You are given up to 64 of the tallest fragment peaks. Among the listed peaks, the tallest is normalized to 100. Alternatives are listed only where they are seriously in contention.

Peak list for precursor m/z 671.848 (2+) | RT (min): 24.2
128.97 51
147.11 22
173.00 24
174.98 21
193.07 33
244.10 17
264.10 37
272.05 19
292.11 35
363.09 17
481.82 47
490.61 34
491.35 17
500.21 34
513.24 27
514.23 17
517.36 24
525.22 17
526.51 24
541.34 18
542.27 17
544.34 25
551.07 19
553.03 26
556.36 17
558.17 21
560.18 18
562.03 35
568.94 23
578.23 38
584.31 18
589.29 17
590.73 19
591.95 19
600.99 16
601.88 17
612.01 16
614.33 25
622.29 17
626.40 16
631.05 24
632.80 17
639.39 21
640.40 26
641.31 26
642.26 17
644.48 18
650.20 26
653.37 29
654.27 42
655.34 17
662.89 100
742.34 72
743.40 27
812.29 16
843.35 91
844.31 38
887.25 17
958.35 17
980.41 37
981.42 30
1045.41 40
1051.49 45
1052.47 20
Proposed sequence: [+57.0215]-YAAHTGATPIAGR
Conf.: fair, 65%
Could also be: none of these - speculative, 35%
Labelled peaks:
- y1, 174.98
- y5, 513.24
- y6, 614.33
- y8, 742.34
- y9, 843.35
- y10, 980.41
- y10 2+, 490.61
- y11, 1051.49
- y11 2+, 526.51
- y12 2+, 562.03
- b2, 292.11
- b3, 363.09
- b4, 500.21
- b11 2+, 556.36
- b8-H2O, 812.29
- a1, 193.07
- a2, 264.10
- parent-H2O 2+, 662.89
- y8 isotope, 743.40
- y9 isotope, 844.31
- y11 isotope, 1052.47

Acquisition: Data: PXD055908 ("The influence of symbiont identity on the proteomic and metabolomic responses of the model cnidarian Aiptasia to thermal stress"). The sample derives from Exaiptasia diaphana. The study asks how the identity of the dinoflagellate symbiont (native Breviolum minutum versus non-native Symbiodinium microadriaticum or Durusdinium trenchii) shapes the host proteome and metabolome response of the anemone Aiptasia to heat stress. Inoculated anemones were kept at control temperature or ramped to 32 °C, with 5 replicate jars per symbiont and temperature, and the host fraction was analysed. Sample details: material: host tissue fraction (symbionts removed). The digestion used trypsin. Mass spectrometer: Orbitrap Fusion Lumos. Fragmentation method: HCD. Fragment masses are of low resolution, good to about 0.5 m/z.